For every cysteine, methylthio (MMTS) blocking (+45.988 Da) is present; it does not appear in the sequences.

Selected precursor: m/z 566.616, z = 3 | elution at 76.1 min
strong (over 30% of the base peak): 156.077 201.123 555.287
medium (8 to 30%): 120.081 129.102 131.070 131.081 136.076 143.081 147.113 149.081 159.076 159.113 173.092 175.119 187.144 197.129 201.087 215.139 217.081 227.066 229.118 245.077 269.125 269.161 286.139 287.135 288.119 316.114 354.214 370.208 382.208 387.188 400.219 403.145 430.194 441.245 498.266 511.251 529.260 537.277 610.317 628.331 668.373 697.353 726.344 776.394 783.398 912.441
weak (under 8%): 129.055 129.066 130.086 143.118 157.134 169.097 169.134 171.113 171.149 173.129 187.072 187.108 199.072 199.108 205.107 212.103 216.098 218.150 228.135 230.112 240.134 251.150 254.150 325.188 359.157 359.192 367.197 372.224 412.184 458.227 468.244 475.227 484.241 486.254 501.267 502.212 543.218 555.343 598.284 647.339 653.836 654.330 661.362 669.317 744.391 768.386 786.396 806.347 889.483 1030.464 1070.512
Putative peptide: AATGEVVSAEDLGGATLH
Confidence: near certain
Molecular formula: C71H116N20O28
Monoisotopic mass: 1696.8268 Da
Explained intensity: 49%
Bond coverage: 13 of 17
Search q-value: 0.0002
Residues whose order the peaks leave open: T3-E5, S8-A9
Annotation: 156.077 = y1 | 269.161 = y2 | 370.208 = y3 | 441.245 = y4 | 498.266 = y5 | 555.287 = y6 | 668.373 = y7 | 783.398 = y8 | 912.441 = y9 | 1070.512 = y11 | 143.081 = b2 | 430.194 = b5 | 529.260 = b6 | 628.331 = b7 | 786.396 = b9 | 1030.464 = b11 | 251.150 = y2-H2O | 537.277 = y6-H2O | 412.184 = b5-H2O | 511.251 = b6-H2O | 610.317 = b7-H2O | 697.353 = b8-H2O | 768.386 = b9-H2O | 501.267 = a6 | 212.103 = internal ATG-H2O | 228.135 = internal LGG | 230.112 = internal ATG | 286.139 = internal GEV | 287.135 = internal GGAT | 288.119 = internal TGE | 316.114 = internal AED | 359.157 = internal ATGE | 387.188 = internal TGEV | 403.145 = internal SAED

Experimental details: Derived from Marchantia polymorpha. The protease used was trypsin. Measured on Orbitrap Exploris 480 (HCD).